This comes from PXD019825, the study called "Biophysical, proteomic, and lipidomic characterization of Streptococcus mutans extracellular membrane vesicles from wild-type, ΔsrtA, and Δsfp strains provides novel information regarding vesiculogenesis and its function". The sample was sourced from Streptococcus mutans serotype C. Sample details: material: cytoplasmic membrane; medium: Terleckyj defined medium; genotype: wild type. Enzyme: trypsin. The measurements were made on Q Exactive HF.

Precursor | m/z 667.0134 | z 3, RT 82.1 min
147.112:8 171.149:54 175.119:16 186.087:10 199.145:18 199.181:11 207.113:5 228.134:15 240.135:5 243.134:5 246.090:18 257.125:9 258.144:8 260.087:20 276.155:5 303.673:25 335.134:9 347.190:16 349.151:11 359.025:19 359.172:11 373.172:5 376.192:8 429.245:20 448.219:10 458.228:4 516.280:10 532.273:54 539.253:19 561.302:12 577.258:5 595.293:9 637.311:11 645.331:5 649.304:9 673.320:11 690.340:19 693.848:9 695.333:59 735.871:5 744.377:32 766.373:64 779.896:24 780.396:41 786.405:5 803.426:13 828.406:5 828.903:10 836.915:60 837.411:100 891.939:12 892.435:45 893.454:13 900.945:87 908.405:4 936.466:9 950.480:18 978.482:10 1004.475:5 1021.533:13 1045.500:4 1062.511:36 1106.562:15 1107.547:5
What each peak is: y14²⁺+i = 837.41 | y15²⁺ = 900.95 | y14²⁺ = 836.92 | a2 = 171.15 | y15-NH3²⁺ = 892.44 | y6 = 780.40 | y12²⁺ = 744.38 | y13²⁺ = 779.90 | y4 = 539.25 | b2 = 199.15 | y16²⁺ = 950.48 | y1 = 175.12 | b10 = 1106.56 | int. VQ = 228.13 | y8 = 1021.53 | y15-H2O²⁺ = 891.94 | y3-NH3 = 359.17 | y10²⁺ = 637.31 | int. NA = 186.09 | y14-NH3²⁺+i = 828.90 | b9 = 978.48 | y11²⁺ = 693.85 | y5-H2O = 649.30 | y3 = 376.19 | y14-NH3²⁺ = 828.41 | y12-NH3²⁺ = 735.87
Leading candidate: VVQNATLTEQLLQYSNR and a sodium ion in place of a proton (+21.982 Da), position not fixed by the fragments
Probability correct: 90%
Could also be: none
From protein: Septation ring formation regulator EzrA (ezrA, Q8DTQ3)
Residues: 498-514
Observed mass: 1998.018 Da